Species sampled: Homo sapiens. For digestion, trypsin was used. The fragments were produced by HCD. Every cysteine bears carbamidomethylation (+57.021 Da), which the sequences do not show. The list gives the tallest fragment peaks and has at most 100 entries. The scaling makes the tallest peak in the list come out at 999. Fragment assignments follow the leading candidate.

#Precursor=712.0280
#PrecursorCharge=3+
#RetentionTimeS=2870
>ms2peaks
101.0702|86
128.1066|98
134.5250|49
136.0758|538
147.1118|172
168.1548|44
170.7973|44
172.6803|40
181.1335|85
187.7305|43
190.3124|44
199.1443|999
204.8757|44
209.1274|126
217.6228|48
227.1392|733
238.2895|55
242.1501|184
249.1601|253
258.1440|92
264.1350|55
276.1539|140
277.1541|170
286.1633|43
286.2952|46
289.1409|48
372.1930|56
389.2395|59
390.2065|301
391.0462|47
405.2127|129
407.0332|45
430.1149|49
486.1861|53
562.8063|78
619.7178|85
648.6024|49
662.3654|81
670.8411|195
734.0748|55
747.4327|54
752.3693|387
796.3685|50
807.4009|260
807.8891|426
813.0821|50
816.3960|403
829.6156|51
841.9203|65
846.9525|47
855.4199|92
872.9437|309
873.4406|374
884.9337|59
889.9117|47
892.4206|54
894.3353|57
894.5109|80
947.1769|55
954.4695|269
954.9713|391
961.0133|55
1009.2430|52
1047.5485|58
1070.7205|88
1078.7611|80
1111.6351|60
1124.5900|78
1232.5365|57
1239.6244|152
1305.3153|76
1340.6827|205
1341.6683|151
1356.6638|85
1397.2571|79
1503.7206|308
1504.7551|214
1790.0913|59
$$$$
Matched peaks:
199.1443  a2
227.1392  b2
136.0758  Y immonium
807.8891  y13-NH3++
816.3960  y13++
954.9713  y15++ M+1
752.3693  y12++
873.4406  y14++ M+1
872.9437  y14++
1503.7206  y12
390.2065  b3
954.4695  y15++
807.4009  y13-H2O++
249.1601  internal LY-CO
1340.6827  y11
670.8411  y11++
242.1501  internal LQ
147.1118  y1
277.1541  internal LY
1239.6244  y10
276.1539  y2
405.2127  internal YLQ
209.1274  b2-H2O
258.1440  y2-H2O
101.0702  Q immonium
894.5109  y7
562.8063  y9++
1124.5900  y9
389.2395  y3
372.1930  b3-H2O
747.4327  y6
Peptide matches:
#1 [Acetyl]-ALYLQYTDETFRTTIEK	0.99
Modified residues: acetylation on the N-terminus | Elemental formula: C97H148N22O32 | Calculated mass: 2133.0630 Da | Cleavages seen: 12 of 16